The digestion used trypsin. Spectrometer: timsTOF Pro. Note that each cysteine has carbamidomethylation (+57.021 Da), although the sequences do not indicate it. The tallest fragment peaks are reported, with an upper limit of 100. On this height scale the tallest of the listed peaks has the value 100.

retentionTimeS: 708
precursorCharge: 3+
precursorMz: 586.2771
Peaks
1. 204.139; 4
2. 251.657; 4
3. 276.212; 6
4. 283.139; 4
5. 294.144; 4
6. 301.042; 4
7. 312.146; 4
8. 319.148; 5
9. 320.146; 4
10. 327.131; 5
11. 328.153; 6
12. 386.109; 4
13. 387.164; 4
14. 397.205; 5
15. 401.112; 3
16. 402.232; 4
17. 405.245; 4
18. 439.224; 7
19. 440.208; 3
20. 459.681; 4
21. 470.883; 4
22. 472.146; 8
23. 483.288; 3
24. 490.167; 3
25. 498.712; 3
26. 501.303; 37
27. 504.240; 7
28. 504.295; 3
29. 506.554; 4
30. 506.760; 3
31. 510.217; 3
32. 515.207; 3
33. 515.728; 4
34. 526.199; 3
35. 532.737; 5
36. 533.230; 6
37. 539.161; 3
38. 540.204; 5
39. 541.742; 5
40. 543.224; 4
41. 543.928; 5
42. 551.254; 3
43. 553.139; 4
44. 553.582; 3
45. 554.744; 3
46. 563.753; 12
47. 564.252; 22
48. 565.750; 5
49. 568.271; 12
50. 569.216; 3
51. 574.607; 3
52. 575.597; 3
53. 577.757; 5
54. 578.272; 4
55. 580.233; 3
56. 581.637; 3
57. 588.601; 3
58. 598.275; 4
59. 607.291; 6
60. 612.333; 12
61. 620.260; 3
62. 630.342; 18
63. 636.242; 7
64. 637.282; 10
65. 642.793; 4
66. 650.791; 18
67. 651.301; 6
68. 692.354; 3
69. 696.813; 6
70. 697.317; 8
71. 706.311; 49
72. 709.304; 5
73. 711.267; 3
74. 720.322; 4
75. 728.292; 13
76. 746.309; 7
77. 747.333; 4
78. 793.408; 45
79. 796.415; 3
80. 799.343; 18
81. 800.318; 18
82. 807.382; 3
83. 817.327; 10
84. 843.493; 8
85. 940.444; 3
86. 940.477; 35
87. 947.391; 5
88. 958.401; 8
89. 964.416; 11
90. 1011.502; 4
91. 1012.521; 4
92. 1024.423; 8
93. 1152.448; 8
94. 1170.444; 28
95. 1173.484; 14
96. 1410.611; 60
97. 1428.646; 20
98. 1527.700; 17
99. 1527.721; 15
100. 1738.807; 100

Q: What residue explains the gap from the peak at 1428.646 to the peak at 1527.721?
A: Gap: 99.075 | Match: valine (V) | Residue mass: 99.068

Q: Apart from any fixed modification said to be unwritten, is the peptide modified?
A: Modifications to report: none.

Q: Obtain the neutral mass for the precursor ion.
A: First m/z − 1.00728, then × 3: 1755.809 Da.

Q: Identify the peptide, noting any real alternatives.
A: QTVQECAFYEPEKK [0.99]

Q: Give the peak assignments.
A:
| m/z | ion |
|---|---|
| 501.303 | y4 |
| 630.342 | y5 |
| 793.408 | y6 |
| 397.205 | y6^2 |
| 940.477 | y7 |
| 1011.502 | y8 |
| 650.791 | y10^2 |
| 1428.646 | y11 |
| 1527.721 | y12 |
| 746.309 | b6 |
| 964.416 | b8 |
| 483.288 | y4-18 |
| 612.333 | y5-18 |
| 577.757 | y9-17^2 |
| 1410.611 | y11-18 |
| 706.311 | y11-17^2 |
| 439.224 | b4-18 |
| 440.208 | b4-17 |
| 568.271 | b5-18 |
| 728.292 | b6-18 |
| 799.343 | b7-18 |
| 800.318 | b7-17 |
| 947.391 | b8-17 |

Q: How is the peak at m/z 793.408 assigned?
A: m/z 793.408 represents y6, namely the last 6 residues (YEPEKK), charge 1+.

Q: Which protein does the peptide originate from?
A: Phosphatidylglycerol--prolipoprotein diacylglyceryl transferase (lgt, B2UR45), residues 329 to 342.

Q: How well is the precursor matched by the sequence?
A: The error is -2.5 ppm, given a calculated m/z of 586.2785.